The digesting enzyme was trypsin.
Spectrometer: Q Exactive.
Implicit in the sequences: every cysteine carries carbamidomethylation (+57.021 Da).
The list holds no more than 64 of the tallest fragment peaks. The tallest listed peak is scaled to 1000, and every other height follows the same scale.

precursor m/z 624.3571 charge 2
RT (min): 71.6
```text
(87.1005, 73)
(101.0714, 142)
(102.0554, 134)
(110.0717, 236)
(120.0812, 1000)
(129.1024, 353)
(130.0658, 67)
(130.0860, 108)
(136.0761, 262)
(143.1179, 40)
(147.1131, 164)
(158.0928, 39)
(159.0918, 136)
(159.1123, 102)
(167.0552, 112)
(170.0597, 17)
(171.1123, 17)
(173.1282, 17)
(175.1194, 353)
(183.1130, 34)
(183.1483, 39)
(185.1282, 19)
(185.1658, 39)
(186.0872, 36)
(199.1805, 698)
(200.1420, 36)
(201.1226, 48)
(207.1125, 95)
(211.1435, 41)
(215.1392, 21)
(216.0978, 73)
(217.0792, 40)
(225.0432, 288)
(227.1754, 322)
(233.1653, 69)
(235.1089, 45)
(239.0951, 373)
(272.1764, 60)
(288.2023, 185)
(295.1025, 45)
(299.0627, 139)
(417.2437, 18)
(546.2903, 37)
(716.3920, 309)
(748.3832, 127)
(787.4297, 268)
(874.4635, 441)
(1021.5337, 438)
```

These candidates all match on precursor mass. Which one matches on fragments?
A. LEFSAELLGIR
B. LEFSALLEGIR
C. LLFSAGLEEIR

C, LLFSAGLEEIR. b and y ions matched to peaks: 2 for A, 2 for B and 9 for C.

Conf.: 90%
Fragment ions: 120.0812 [immonium F], 199.1805 [a2], 874.4635 [y8], 1021.5337 [y9], 175.1194 [y1], 227.1754 [b2], 716.3920 [y6], 787.4297 [y7], 288.2023 [y2], 102.0554 [immonium E], 207.1125 [int. FS-CO], 216.0978 [int. SAG], 235.1089 [int. FS], 143.1179 [int. GL-CO], 158.0928 [y1-NH3], 546.2903 [y4], 417.2437 [y3], 171.1123 [int. GL]